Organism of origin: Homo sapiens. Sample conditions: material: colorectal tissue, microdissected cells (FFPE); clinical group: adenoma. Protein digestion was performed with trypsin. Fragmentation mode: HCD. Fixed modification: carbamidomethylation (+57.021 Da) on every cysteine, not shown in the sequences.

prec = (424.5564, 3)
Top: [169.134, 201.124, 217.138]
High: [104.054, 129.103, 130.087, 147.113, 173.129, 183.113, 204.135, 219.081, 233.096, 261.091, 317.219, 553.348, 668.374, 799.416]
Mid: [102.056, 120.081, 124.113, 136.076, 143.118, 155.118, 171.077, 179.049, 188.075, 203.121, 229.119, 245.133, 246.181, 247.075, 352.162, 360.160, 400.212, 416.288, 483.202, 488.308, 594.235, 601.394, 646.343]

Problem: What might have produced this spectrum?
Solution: LMEVMN[Deamidated]HVLGK (99%)

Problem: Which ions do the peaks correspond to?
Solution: y1 at 147.113, y2 at 204.135, y3 at 317.219, y4 at 416.288, y5 at 553.348, y6 at 668.374, y7 at 799.416, y7^2 at 400.212, b2 at 245.133, y1-H2O at 129.103, y1-NH3 at 130.087, a2 at 217.138, internal-N[Deamidated]HV at 352.162, internal-MEV at 360.160, internal-VMN[Deamidated]H at 483.202, E immonium at 102.056, M immonium at 104.054

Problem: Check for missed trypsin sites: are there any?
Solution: No missed cleavages.

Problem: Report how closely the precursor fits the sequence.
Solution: Computed m/z 424.5544, giving +4.7 ppm error.